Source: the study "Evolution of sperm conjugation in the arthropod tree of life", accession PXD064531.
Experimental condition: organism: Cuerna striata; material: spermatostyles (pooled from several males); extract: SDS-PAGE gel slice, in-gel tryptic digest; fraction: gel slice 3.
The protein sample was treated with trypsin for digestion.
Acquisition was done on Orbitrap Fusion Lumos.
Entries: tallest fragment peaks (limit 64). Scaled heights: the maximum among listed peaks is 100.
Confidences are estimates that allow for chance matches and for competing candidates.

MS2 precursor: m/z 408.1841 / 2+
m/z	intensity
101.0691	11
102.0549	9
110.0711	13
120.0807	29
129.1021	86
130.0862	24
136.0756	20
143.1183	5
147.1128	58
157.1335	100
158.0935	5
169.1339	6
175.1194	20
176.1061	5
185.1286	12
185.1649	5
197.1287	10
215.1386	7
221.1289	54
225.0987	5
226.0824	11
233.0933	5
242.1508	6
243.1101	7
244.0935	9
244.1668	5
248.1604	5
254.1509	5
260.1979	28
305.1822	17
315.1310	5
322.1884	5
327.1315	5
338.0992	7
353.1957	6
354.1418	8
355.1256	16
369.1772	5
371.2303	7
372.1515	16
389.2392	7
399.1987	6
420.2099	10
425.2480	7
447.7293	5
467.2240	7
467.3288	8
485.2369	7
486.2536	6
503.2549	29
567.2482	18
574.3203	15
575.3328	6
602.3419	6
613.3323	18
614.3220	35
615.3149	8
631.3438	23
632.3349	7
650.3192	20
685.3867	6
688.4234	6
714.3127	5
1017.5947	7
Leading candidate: TFM(+15.99)DGTK
How sure: very strong, 99%
Modified residues: oxidation on M3 | Formula: C34H54N8O13S | Theoretical neutral mass: 814.3531 Da | Matched intensity: 35% | Backbone bonds with an ion: 6 of 6 | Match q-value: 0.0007 | Residues whose order the peaks leave open: none
Peak annotations: 147.1128: y1, 248.1604: y2, 305.1822: y3, 420.2099: y4, 567.2482: y5, 714.3127: y6, 129.1021: y1-18, 130.0862: y1-17, 650.3192: y6-64, 221.1289: a2, 120.0807: imm F